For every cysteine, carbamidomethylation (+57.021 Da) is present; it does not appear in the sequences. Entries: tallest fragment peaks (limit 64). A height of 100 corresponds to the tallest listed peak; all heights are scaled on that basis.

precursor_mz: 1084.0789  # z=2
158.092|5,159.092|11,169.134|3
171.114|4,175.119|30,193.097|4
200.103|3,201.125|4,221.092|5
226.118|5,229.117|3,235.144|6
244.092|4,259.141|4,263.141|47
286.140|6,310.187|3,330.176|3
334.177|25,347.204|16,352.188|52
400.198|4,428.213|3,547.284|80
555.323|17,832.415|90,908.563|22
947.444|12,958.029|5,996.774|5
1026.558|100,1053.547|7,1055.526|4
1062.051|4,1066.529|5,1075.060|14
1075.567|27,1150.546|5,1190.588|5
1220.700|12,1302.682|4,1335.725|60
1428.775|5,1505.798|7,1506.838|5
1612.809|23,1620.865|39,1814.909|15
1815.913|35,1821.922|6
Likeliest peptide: DLGIRPVNILEDGLDAEATR
P(correct): 90%
Modifications: none; Monoisotopic mass: 2166.1281 Da; Explained intensity: 64%; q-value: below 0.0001; Protein match: nicotinate phosphoribosyltransferase (MXAN_5575, Q1D0V9); Species: Myxococcus xanthus; Neutral mass: 2166.143 Da
Peak identities: {"y1-17": 158.09, "internal-LG": 171.11, "y1": 175.12, "a2": 201.13, "b2": 229.12, "y2-17": 259.14, "b3": 286.14, "y3-17": 330.18, "y3": 347.20, "y5": 547.28, "b5": 555.32, "y8": 832.42, "y9": 947.44, "y19^2": 1026.56, "p-18^2": 1075.06, "p-17^2": 1075.57, "b11": 1220.70, "b12": 1335.73, "y15": 1612.81, "b15": 1620.87}

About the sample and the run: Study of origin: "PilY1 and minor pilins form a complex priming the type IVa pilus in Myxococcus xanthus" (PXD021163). Sample origin: Myxococcus xanthus DK 1622. Recorded for this sample: strain: DK1622 derivative. Proteins were digested with trypsin. MS instrument: Q Exactive.